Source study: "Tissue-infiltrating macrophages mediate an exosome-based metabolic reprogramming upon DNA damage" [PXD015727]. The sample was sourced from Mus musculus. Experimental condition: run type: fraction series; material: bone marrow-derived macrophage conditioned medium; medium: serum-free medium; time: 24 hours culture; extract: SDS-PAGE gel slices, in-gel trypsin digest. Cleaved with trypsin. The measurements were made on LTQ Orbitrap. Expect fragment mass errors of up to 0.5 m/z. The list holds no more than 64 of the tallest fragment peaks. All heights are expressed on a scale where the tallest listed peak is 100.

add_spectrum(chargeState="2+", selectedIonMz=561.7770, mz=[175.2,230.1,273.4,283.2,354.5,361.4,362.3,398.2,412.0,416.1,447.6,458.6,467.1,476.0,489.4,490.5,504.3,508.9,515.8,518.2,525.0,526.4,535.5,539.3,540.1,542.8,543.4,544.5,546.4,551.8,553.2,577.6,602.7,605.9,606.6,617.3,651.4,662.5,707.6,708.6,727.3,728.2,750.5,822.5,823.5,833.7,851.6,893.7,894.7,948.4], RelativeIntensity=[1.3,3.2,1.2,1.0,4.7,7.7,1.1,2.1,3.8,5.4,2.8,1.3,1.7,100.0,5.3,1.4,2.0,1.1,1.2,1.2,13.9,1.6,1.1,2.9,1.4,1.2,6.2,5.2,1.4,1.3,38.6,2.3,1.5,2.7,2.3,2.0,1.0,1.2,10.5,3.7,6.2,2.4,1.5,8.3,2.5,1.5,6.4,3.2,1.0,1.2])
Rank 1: (+57.02)-DGADFAKWR (confidence 0.55); alternatively D(+57.02)GADFAKWR (confidence 0.10)
The fragments leave the site open.
Observed mass: 1121.539 Da
Peak identities for the first candidate:
m/z 230.1: b2
m/z 354.5: y5++
m/z 361.4: y2
m/z 362.3: y2 isotope
m/z 398.2: b4-H2O
m/z 412.0: y6++
m/z 416.1: b4
m/z 447.6: y7++
m/z 476.0: y8++
m/z 489.4: y3
m/z 490.5: y3 isotope
m/z 543.4: y4-NH3
m/z 553.2: prec-H2O++
m/z 707.6: y5
m/z 708.6: y5 isotope
m/z 822.5: y6
m/z 823.5: y6 isotope
m/z 893.7: y7
m/z 894.7: y7 isotope